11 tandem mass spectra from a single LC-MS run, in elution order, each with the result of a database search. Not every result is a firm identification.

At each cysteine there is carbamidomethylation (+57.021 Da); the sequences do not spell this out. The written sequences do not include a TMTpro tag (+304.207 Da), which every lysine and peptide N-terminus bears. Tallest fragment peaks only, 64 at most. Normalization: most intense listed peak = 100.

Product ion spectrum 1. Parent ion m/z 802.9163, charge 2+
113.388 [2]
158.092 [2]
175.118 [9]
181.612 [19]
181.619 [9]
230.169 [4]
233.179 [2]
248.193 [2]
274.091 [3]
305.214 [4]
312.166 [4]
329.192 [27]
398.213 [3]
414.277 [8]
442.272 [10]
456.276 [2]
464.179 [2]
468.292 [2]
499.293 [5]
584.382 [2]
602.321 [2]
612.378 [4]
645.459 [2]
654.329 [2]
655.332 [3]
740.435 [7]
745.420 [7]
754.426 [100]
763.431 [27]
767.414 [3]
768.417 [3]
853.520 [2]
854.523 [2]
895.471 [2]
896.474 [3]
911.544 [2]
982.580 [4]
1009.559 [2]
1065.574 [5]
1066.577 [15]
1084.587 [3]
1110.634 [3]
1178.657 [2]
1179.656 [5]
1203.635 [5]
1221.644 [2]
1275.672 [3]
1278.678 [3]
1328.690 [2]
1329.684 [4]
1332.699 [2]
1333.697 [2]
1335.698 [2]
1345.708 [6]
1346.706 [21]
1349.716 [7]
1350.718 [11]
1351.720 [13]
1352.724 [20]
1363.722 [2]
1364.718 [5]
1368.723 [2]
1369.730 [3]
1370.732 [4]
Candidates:
#1 HGLQLGAQS(ph)PGR (0.99)
Mods: phosphorylation on S9
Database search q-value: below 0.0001
Species: Homo sapiens
Fragment ions: y1-NH3 = 158.092, y1 = 175.118, whole tag = 305.214, y3-NH3 = 312.166, y3 = 329.192, y4-H3PO4 = 398.213, a1 = 414.277, b1 = 442.272, b2 = 499.293, a3 = 584.382, b3 = 612.378, y7-H3PO4 = 654.329, b4 = 740.435, y8-H3PO4 = 767.414, b5 = 853.520, b5 iso1 = 854.523, y9-H3PO4 = 895.471, y11-H3PO4 = 1065.574, b9-H3PO4 = 1178.657

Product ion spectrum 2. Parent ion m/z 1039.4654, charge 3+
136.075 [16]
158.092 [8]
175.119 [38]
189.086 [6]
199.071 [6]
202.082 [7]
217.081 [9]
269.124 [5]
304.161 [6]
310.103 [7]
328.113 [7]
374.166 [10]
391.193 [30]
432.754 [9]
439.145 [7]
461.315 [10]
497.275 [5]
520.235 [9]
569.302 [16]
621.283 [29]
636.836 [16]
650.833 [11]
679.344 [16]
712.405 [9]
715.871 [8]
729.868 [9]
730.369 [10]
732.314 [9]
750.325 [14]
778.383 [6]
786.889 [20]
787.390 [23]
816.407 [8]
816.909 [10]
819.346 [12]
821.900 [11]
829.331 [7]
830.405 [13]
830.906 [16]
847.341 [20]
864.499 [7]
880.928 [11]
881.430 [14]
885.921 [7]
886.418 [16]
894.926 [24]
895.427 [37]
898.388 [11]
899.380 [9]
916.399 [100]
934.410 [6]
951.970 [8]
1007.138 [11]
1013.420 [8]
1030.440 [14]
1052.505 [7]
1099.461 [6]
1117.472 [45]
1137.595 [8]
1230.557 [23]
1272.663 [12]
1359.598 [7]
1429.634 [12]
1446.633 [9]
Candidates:
#1 RGPNYTSGYGTNSELSNPS(ph)ETESER (0.99)
Mods: phosphorylation on S19
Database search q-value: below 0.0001
Species: Homo sapiens
Fragment ions: imm(Y) = 136.075, y1-NH3 = 158.092, y1 = 175.119, internal TS = 189.086, internal SE-H2O = 199.071, internal NS = 202.082, internal SE = 217.081, internal GPN = 269.124, y2 = 304.161, y3-NH3 = 374.166, y3 = 391.193, b1 = 461.315, b6++ = 497.275, y4 = 520.235, b8++ = 569.302, y5 = 621.283, b9++ = 650.833, b10++ = 679.344, b4-NH3 = 712.405, b11++ = 729.868, b11++ iso1 = 730.369, y6-H2O = 732.314, y6 = 750.325, b12-NH3++ = 778.383, b12++ = 786.889, b12++ iso1 = 787.390, y7-H3PO4 = 819.346, b13++ = 830.405, b13++ iso1 = 830.906, b14-H2O++ = 885.921, b14-NH3++ = 886.418, b14++ = 894.926, b14++ iso1 = 895.427, y8-H3PO4 = 916.399, y9-H3PO4 = 1030.440, y10-H3PO4 = 1117.472, b8 = 1137.595, y11-H3PO4 = 1230.557, y12-H3PO4 = 1359.598, y13-H3PO4 = 1446.633

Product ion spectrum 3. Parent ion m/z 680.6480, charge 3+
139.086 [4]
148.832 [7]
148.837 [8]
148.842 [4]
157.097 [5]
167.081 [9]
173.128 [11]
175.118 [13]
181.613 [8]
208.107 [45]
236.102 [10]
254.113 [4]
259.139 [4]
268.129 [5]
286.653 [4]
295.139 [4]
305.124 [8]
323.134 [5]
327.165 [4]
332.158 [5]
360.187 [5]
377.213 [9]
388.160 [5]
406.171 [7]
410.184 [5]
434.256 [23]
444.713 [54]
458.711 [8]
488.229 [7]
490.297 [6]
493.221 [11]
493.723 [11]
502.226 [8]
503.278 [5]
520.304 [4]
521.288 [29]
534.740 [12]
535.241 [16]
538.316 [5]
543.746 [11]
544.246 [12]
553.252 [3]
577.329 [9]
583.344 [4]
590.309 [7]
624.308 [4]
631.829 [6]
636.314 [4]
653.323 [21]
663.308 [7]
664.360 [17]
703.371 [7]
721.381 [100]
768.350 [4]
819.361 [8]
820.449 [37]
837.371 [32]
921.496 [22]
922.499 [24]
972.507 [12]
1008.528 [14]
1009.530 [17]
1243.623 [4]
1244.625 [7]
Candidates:
#1 ESCSS(ph)PSTVGSSLTTR (0.95)
Mods: phosphorylation on S5
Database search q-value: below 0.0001
Species: Homo sapiens
Fragment ions: internal VG = 157.097, y1 = 175.118, y2-NH3 = 259.139, y3-NH3 = 360.187, y3 = 377.213, b1 = 434.256, y4 = 490.297, b2-H2O = 503.278, b2 = 521.288, y5 = 577.329, a3 = 653.323, b3-H2O = 663.308, y6 = 664.360, y7-H2O = 703.371, y7 = 721.381, b4 = 768.350, y8 = 820.449, b5-H3PO4 = 837.371, y9 = 921.496, y9 iso1 = 922.499, y10 = 1008.528, y10 iso1 = 1009.530

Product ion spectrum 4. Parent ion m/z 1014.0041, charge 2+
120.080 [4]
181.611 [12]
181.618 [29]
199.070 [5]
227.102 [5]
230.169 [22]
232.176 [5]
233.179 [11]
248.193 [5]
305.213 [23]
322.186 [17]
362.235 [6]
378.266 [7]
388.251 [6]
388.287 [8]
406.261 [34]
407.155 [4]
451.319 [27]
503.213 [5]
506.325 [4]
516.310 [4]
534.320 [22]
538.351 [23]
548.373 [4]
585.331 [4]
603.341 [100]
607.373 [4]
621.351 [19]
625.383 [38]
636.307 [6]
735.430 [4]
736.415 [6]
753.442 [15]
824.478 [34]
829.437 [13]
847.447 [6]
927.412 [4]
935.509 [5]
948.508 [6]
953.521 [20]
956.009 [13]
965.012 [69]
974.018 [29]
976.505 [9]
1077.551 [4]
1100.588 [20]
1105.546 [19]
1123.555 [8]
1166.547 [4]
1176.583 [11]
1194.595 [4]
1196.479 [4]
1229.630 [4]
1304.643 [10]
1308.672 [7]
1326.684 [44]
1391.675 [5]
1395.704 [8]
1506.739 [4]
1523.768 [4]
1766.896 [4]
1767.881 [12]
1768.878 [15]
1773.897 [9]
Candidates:
#1 TQS(ph)PEFEAQSSK (0.99)
Mods: phosphorylation on S3
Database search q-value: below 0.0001
Species: Homo sapiens
Fragment ions: imm(F) = 120.080, internal PE = 227.102, whole tag = 305.213, a1 = 378.266, b1 = 406.261, y1 = 451.319, internal PEFE = 503.213, a2 = 506.325, b2-H2O = 516.310, b2 = 534.320, y2 = 538.351, b3-H3PO4 = 603.341, y3-H2O = 607.373, y3 = 625.383, y4-H2O = 735.430, y4-NH3 = 736.415, y4 = 753.442, y5 = 824.478, b5-H3PO4 = 829.437, b5 = 927.412, y6-H2O = 935.509, y6 = 953.521, p-H3PO4++ = 965.012, b6-H3PO4 = 976.505, y7 = 1100.588, b7-H3PO4 = 1105.546, b8-H3PO4 = 1176.583, y8 = 1229.630, b9-H3PO4 = 1304.643, y9-H2O = 1308.672, y9 = 1326.684, b10-H3PO4 = 1391.675, y10-H3PO4 = 1395.704, y11-H3PO4 = 1523.768

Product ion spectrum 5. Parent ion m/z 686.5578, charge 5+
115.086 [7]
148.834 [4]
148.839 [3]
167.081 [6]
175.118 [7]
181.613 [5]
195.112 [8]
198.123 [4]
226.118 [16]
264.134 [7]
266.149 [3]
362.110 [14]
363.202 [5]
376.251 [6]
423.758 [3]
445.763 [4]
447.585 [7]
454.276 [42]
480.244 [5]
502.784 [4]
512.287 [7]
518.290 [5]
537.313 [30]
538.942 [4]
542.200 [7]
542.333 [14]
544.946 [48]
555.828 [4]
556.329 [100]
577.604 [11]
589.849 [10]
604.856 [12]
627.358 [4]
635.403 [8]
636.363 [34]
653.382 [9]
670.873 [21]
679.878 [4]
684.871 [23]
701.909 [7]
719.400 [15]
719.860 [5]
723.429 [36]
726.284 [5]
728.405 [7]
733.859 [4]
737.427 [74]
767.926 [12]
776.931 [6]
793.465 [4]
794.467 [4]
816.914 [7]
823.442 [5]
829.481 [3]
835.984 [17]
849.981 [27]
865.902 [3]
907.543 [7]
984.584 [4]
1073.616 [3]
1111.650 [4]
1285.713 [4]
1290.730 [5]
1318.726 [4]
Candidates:
#1 AATAARPPAPPPAPQPPS(ph)PTPS(ph)PPRPTLAR (0.85)
#2 something unlisted (0.15)
Mods: phosphorylation on S18 and phosphorylation on S22
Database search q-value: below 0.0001
Species: Homo sapiens
Fragment ions: y1 = 175.118, internal PP = 195.112, internal PQ-CO = 198.123, internal PQ = 226.118, internal PPA = 266.149, internal PPS(ph) = 362.110, internal PPAP = 363.202, b1 = 376.251, b6++ = 423.758, y8-NH3++ = 445.763, y8++ = 454.276, y10-H3PO4++ = 537.313, b9++ = 556.329, y15+++ = 577.604, b10++ = 604.856, y12-H3PO4++ = 636.363, b11++ = 653.382, b12++ = 701.909, y13-H3PO4++ = 719.860, b13++ = 737.427, y7-NH3 = 793.465, y15-H3PO4++ = 816.914, b6-NH3 = 829.481, b15++ = 849.981, y15++ = 865.902, y8 = 907.543, y10-H3PO4 = 1073.616, b9 = 1111.650

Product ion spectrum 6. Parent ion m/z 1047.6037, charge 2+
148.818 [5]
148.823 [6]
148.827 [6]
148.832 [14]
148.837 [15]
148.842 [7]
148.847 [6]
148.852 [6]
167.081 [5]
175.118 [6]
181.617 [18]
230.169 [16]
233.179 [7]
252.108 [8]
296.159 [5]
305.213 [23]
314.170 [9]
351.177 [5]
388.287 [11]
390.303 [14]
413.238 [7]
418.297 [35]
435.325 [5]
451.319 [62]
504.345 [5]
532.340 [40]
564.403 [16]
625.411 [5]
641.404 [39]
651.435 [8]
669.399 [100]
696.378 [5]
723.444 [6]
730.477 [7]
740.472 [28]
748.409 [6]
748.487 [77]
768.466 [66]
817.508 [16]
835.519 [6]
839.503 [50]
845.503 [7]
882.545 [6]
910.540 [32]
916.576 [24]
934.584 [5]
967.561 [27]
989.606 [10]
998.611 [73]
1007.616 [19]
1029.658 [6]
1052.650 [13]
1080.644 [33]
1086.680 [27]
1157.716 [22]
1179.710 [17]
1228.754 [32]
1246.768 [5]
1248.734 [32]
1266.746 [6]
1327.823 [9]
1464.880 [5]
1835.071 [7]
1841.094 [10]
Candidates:
#1 LNHVAAGLVS(ph)PSLK (0.99)
Mods: phosphorylation on S10
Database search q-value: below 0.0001
Species: Homo sapiens
Fragment ions: internal NH = 252.108, whole tag = 305.213, internal NHV = 351.177, a1 = 390.303, b1 = 418.297, y1 = 451.319, a2 = 504.345, b2 = 532.340, y2 = 564.403, a3 = 641.404, y3 = 651.435, b3 = 669.399, y4-H2O = 730.477, a4 = 740.472, y4 = 748.487, b4 = 768.466, y5-H3PO4 = 817.508, b5 = 839.503, a6 = 882.545, b6 = 910.540, y6-H3PO4 = 916.576, b7 = 967.561, p-H3PO4++ = 998.611, y7-H3PO4 = 1029.658, a8 = 1052.650, b8 = 1080.644, y8-H3PO4 = 1086.680, y9-H3PO4 = 1157.716, b9 = 1179.710, y10-H3PO4 = 1228.754, b10-H3PO4 = 1248.734, y11-H3PO4 = 1327.823, y12-H3PO4 = 1464.880

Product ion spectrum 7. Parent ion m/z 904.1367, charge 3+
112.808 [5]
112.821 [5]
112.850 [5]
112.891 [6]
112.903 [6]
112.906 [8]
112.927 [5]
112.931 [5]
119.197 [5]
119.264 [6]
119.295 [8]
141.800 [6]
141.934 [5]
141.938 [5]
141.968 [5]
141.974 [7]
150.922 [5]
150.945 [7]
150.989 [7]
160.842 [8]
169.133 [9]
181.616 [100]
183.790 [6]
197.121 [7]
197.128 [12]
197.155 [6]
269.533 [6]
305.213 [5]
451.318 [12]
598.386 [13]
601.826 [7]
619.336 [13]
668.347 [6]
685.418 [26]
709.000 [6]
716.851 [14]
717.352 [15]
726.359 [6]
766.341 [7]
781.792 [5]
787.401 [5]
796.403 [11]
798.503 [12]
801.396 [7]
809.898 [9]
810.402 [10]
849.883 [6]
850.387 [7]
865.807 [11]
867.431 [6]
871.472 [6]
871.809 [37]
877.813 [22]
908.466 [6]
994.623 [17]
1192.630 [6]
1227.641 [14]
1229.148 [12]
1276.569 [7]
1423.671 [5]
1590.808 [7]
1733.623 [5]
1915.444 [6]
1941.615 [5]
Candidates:
#1 AQDT(ph)ISRGSDDSVPVISFK (0.30)
#2 AQDTIS(ph)RGSDDSVPVISFK (0.30)
#3 AQDTISRGS(ph)DDSVPVISFK (0.30)
Species: Homo sapiens
Fragment ions (best match): whole tag = 305.213, y1 = 451.318, y2 = 598.386, b9-H3PO4++ = 601.826, b3 = 619.336, y3 = 685.418, b11-H3PO4++ = 716.851, b11-H3PO4++ iso1 = 717.352, y4 = 798.503, b13-H3PO4++ = 809.898, b13-H3PO4++ iso1 = 810.402, b13-H2O++ = 849.883, b13-H2O++ iso1 = 850.387, p-H3PO4+++ = 871.472, y6 = 994.623

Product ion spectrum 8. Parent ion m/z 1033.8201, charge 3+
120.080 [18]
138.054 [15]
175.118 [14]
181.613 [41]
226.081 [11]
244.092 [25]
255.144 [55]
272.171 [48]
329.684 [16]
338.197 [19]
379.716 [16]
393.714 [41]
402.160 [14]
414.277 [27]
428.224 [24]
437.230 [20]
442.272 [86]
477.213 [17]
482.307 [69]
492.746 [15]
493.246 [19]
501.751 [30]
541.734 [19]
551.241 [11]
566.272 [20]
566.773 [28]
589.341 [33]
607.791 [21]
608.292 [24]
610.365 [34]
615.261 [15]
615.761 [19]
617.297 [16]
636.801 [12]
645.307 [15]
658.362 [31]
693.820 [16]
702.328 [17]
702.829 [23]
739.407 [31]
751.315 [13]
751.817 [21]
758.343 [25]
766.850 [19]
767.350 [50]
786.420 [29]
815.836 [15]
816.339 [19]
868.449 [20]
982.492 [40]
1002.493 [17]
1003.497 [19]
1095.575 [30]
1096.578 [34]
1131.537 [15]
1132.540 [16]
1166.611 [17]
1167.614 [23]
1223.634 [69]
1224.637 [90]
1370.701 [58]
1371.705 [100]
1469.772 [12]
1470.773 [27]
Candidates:
#1 HFS(ph)QSEETGNEVFGALNEEQPLPR (0.98)
Mods: phosphorylation on S3
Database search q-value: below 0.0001
Species: Homo sapiens
Fragment ions: imm(F) = 120.080, y1 = 175.118, internal NE-H2O = 226.081, internal NE = 244.092, y2-NH3 = 255.144, y2 = 272.171, b3-H3PO4++ = 329.684, b4-H3PO4++ = 393.714, internal ETGN = 402.160, a1 = 414.277, b5-H3PO4++ = 437.230, b1 = 442.272, b5-H2O++ = 477.213, y4 = 482.307, b6-H3PO4++ = 501.751, b6-H2O++ = 541.734, b7-H3PO4++ = 566.272, b7-H3PO4++ iso1 = 566.773, b2 = 589.341, y5 = 610.365, b7++ = 615.261, b7++ iso1 = 615.761, b9-H3PO4++ = 645.307, b3-H3PO4 = 658.362, b10-H3PO4++ = 702.328, b10-H3PO4++ iso1 = 702.829, y6 = 739.407, b10++ = 751.315, b10++ iso1 = 751.817, b11-H3PO4++ = 766.850, b4-H3PO4 = 786.420, b11++ = 815.836, b11++ iso1 = 816.339, y7 = 868.449, y8 = 982.492, b6-H3PO4 = 1002.493, b6-H3PO4 iso1 = 1003.497, y9 = 1095.575, y9 iso1 = 1096.578, b7-H3PO4 = 1131.537, b7-H3PO4 iso1 = 1132.540, y10 = 1166.611, y10 iso1 = 1167.614, y11 = 1223.634, y11 iso1 = 1224.637, y12 = 1370.701, y13 = 1469.772

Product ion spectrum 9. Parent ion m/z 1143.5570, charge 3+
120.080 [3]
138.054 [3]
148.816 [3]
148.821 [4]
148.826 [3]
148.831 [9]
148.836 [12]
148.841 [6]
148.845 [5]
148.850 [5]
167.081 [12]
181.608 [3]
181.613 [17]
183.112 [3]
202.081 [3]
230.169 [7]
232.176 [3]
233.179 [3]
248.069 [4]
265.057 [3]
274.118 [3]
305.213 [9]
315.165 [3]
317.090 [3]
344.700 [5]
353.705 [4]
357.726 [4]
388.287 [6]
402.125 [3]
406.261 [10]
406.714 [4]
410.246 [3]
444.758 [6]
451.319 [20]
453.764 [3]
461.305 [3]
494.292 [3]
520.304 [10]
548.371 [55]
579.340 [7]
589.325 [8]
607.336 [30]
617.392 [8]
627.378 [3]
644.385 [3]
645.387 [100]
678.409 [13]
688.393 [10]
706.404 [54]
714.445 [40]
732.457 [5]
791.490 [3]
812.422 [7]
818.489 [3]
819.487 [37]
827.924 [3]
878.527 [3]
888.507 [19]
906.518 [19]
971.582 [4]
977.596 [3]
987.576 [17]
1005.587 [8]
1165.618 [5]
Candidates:
#1 TNSVISVCSSSNLAGNDDSFGSLPS(ph)PK (0.99)
Mods: phosphorylation on S25
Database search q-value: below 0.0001
Species: Homo sapiens
Fragment ions: imm(F) = 120.080, internal NS = 202.081, internal CS = 248.069, internal PS(ph) = 265.057, whole tag = 305.213, internal SNL = 315.165, y4-H3PO4++ = 357.726, internal GNDD = 402.125, b1 = 406.261, y4++ = 406.714, y1 = 451.319, b2 = 520.304, y2 = 548.371, a3 = 579.340, b3-H2O = 589.325, b3 = 607.336, y3-H3PO4 = 617.392, a4 = 678.409, b4-H2O = 688.393, b4 = 706.404, y4-H3PO4 = 714.445, a5 = 791.490, y4 = 812.422, b5 = 819.487, a6 = 878.527, b6-H2O = 888.507, b6 = 906.518, y7-H3PO4 = 971.582, a7 = 977.596, b7-H2O = 987.576, b7 = 1005.587, b8 = 1165.618

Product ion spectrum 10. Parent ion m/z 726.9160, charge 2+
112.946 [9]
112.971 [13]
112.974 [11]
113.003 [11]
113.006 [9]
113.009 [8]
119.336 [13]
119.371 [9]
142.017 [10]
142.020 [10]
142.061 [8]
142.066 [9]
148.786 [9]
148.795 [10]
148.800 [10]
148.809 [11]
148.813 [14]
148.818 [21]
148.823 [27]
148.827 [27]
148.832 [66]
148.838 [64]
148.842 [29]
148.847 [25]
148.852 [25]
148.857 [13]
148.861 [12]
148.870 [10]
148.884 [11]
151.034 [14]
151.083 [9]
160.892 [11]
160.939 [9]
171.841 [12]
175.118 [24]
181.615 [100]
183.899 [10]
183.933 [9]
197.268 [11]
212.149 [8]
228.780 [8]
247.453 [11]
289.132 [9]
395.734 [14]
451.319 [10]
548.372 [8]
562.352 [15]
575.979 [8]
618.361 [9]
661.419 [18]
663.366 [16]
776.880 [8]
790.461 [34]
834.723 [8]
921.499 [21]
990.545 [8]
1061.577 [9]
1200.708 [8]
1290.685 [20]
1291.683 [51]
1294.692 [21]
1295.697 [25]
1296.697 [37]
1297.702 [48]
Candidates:
#1 SAVVEMLIMR (0.90)
Mods: only the fixed ones
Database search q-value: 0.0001
Species: Homo sapiens
Fragment ions: y1 = 175.118, y2-NH3 = 289.132, b3 = 562.352, b4 = 661.419, y5 = 663.366, b5 = 790.461, b6 = 921.499, y8 = 990.545, y9 = 1061.577

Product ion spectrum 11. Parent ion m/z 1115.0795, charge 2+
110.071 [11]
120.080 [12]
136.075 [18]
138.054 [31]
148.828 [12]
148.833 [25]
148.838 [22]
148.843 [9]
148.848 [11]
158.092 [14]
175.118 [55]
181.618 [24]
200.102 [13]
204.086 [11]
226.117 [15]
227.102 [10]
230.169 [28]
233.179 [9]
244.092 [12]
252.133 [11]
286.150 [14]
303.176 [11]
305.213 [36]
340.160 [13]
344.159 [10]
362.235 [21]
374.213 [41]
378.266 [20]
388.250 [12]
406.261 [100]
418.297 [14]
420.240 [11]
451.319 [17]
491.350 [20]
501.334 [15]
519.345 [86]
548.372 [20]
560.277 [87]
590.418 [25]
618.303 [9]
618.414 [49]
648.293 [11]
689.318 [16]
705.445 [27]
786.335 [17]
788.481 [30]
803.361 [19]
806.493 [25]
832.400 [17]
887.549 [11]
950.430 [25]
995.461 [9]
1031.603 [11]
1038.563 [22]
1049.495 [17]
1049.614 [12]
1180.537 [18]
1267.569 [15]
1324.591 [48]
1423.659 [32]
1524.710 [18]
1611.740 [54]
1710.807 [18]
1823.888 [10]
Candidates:
#1 TLVSTVGSMVFNEGEAQR (0.99)
Mods: only the fixed ones
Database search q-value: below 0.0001
Species: Homo sapiens
Fragment ions: imm(F) = 120.080, y1-NH3 = 158.092, y1 = 175.118, internal AQ = 200.102, internal NE = 244.092, y2-NH3 = 286.150, y2 = 303.176, whole tag = 305.213, y3 = 374.213, a1 = 378.266, b1 = 406.261, a2 = 491.350, b2-H2O = 501.334, b2 = 519.345, y5 = 560.277, a3 = 590.418, b3 = 618.414, y6 = 689.318, b4 = 705.445, y7-NH3 = 786.335, b5-H2O = 788.481, y7 = 803.361, b5 = 806.493, b6-H2O = 887.549, y8 = 950.430, b8-H2O = 1031.603, y9 = 1049.495, b8 = 1049.614, y10 = 1180.537, y11 = 1267.569, y12 = 1324.591, y13 = 1423.659, y14 = 1524.710, y15 = 1611.740, y16 = 1710.807, y17 = 1823.888

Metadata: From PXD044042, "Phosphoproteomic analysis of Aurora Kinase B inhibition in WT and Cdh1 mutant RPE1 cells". Source organism: Homo sapiens. The study asks how inhibition of Aurora kinase B with barasertib changes protein phosphorylation in wild-type and Cdh1 mutant RPE1 cells. Conditions were multiplexed with TMT16 labelling, and phosphopeptides were enriched and analysed; both runs hold the pooled labelled mix. Sample conditions: strain: RPE1; material: cells; tmt mix: wild type and Cdh1 mutant, barasertib and untreated. Cleaved with trypsin. How were the spectra acquired? On Orbitrap Eclipse, using HCD.